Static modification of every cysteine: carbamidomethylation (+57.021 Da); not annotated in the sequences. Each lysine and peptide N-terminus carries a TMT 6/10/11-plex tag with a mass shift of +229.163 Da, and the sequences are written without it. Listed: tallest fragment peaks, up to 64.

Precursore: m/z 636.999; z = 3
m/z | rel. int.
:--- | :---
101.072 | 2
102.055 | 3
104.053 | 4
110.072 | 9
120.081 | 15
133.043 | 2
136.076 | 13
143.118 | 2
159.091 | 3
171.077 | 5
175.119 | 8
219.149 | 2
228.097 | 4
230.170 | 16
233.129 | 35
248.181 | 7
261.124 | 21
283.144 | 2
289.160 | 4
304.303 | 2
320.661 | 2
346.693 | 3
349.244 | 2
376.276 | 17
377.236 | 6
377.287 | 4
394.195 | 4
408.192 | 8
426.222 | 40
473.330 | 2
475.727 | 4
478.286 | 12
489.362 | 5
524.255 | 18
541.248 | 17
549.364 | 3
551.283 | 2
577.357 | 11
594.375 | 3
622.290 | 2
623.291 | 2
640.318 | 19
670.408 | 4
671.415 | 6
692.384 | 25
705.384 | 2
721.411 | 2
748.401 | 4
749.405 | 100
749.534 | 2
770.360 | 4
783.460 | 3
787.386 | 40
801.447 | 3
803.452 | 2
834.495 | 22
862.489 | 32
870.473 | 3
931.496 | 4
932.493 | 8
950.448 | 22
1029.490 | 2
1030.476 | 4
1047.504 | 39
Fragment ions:
175.119: y1
289.160: y2
426.222: y3
541.248: y4
640.318: y5
320.661: y5²⁺
787.386: y6
394.195: y6²⁺
950.448: y7
475.727: y7²⁺
1047.504: y8
524.255: y8²⁺
377.236: b1
478.286: b2
577.357: b3
692.384: b4
749.405: b5
862.489: b6
623.291: y5-NH3
770.360: y6-NH3
1029.490: y8-H2O
1030.476: y8-NH3
349.244: a1
549.364: a3
721.411: a5
834.495: a6
233.129: int. PY-CO
261.124: int. PY
408.192: int. PYF
622.290: int. PYFVD
110.072: immonium H
120.081: immonium F
136.076: immonium Y
230.170: cleaved tag
Sequences that fit:
1. FTVDGIPYFVDHNR, 99%
Monoisotopic mass: 1907.9733 Da; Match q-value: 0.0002; Protein match: E3 ubiquitin-protein ligase (Itch, A0A0G2K9T1); Protein's organism: Rattus norvegicus

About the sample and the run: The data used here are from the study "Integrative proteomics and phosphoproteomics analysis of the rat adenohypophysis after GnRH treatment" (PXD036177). Species of origin: Rattus norvegicus. Conditions of this sample: material: adenohypophysis; multiplexed conditions: negative control and GnRH (gonadorelin) treated. Enzyme: trypsin. How were the spectra acquired? On Q Exactive HF, using HCD.